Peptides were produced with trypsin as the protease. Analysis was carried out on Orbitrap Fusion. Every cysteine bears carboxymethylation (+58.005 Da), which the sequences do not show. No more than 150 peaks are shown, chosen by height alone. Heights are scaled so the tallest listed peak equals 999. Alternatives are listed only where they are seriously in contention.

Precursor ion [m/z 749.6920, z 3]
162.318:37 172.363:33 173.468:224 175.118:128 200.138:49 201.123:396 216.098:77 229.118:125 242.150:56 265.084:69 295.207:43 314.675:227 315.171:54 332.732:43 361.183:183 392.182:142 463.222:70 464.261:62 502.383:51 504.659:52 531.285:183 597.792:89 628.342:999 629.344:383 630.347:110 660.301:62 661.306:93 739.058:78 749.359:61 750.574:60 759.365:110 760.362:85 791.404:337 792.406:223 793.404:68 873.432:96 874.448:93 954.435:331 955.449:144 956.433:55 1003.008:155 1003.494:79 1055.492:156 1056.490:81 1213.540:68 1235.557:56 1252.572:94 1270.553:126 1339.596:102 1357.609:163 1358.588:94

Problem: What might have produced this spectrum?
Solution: DLYANTVLSGGTTM(diox)YPGIADR [good]

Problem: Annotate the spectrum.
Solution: 175.118: y1; 201.123: a2; 216.098: internal NT; 229.118: b2; 242.150: internal GIA; 265.084: internal TM(diox); 314.675: y6(2+); 361.183: y3; 392.182: b3; 463.222: b4; 531.285: y5; 628.342: y6; 629.344: y6+i; 630.347: y6+2i; 660.301: b6-H2O; 759.365: b7-H2O; 760.362: b7-H2O+i; 791.404: y7; 792.406: y7+i; 793.404: y7+2i; 873.432: b8-NH3; 954.435: y8; 1055.492: y9; 1056.490: y9+i; 1213.540: y11; 1252.572: y12-H2O; 1270.553: y12; 1339.596: y13-H2O; 1357.609: y13

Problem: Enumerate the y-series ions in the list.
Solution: y1, y3, y5, y6, y7, y8, y9, y11, y12 and y13.

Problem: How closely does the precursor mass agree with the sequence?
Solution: The theoretical value, m/z 749.6914, yields a relative error of +0.7 ppm.